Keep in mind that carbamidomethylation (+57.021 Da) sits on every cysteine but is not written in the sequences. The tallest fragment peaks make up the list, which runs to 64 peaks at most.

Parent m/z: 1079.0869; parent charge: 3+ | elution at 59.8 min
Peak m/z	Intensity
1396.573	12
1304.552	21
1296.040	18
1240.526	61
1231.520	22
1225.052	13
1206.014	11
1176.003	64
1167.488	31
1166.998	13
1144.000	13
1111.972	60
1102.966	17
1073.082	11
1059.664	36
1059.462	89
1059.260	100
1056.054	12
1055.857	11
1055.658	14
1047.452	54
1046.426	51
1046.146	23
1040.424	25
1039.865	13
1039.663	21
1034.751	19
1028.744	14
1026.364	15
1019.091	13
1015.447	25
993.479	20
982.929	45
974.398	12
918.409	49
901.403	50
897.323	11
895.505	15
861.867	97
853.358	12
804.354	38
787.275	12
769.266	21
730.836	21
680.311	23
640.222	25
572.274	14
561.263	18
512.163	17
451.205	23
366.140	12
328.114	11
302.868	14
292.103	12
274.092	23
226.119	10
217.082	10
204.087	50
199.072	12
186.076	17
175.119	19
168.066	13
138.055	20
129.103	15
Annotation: 175.12 is y1 +R, 561.26 is y4 +EQE, 804.35 is y6 +QD, 901.40 is y7 +P, 451.21 is y7++, 1015.45 is y8 +N, 572.27 is y9++ +K, 680.31 is y11++ +SE, 730.84 is y12++ +T, 861.87 is y14++ +DM(+15.99), 918.41 is y15++ +I, 982.93 is y16++ +E, 1047.45 is y17++ +E, 1111.97 is y18++ +E, 1176.00 is y19++ +Q, 1240.53 is y20++ +E, 1304.55 is y21++ +Q, 217.08 is b2 +ES, 853.36 is y14-NH3++, 1102.97 is y18-H2O++, 1144.00 is y19-CH4SO++, 1167.00 is y19-H2O++, 1167.49 is y19-NH3++, 1231.52 is y20-H2O++, 1296.04 is y21-NH3++, 1396.57 is y23-H3PO4++, 199.07 is b2-H2O, 328.11 is b3-H2O, 787.28 is b7-H3PO4, 1046.43 is prec-H3PO4+++, 1073.08 is prec-H2O+++, 226.12 is internal-PQ
Rank 1: ESES(+79.97)DQEQEEEIDM(+15.99)TSEKNPQDEQER (confidence 95%)
Modified residues: phosphorylation on S4 and oxidation on M14 | Cleavages seen: 17 of 25 | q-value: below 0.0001 | Measured neutral mass: 3234.239 Da | Order not shown by the fragments: E1-S2, E3-D5, D13-M14, S16-E17, Q21-D22, E23-E25

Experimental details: The biological source of the sample is Homo sapiens. Recorded for this sample: material: brain tissue, entorhinal cortex; clinical group: Alzheimer's disease (Braak stage III-IV); extract: Fe(III)-IMAC phosphopeptide enrichment. Digestion protease: trypsin. Fragmentation was carried out by HCD, with Q Exactive HF as the instrument.